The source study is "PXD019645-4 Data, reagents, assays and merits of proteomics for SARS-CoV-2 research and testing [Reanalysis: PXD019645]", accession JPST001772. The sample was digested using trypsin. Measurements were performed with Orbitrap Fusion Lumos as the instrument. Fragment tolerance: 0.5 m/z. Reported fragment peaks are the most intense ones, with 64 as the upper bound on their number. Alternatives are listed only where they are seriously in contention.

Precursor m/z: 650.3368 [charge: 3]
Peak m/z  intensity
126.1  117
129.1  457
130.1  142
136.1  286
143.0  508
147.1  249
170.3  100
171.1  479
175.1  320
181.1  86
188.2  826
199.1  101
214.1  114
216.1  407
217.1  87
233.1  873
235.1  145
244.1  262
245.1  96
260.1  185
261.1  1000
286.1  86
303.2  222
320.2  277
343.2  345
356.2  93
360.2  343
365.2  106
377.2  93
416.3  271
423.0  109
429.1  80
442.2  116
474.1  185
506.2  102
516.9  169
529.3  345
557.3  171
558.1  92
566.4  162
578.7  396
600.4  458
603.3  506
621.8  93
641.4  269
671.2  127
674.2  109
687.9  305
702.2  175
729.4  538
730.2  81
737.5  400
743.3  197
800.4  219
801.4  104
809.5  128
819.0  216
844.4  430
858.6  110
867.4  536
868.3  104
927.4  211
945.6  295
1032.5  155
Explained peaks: 175.1: y1+ +R, 303.2: y2+ +K, 416.3: y3+ +L, 529.3: y4+ +L, 600.4: y5+ +A, 729.4: y6+ +E, 844.4: y7+ +D, 945.6: y8+ +T, 1032.5: y9+ +S, 516.9: y9++, 566.4: y10++ +V, 687.9: y12++ +NE, 737.5: y13++ +V, 819.0: y14++ +Y, 867.4: y15++ +P, 578.7: y15+++, 216.1: b2+ +NT, 621.8: y11-H2O++, 858.6: y15-H2O++, 671.2: b6-H2O+, 800.4: b7-H2O+, 188.2: a2+, 557.3: b5-H2O+ or y10-H2O++, 136.1: immonium Y, 801.4: b7-H2O+ iso1
Interpretation: NTPYVNEVSTDEALLKR, 0.99
Modified residues: none
Elemental formula: C84H137N23O30
Monoisotopic mass: 1947.9902 Da
Mass error: -0.8 ppm
Bonds covered: 14 of 16
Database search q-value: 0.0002
Measured neutral mass: 1947.989 Da
Residues the ladder does not order: N1-T2, N6-E7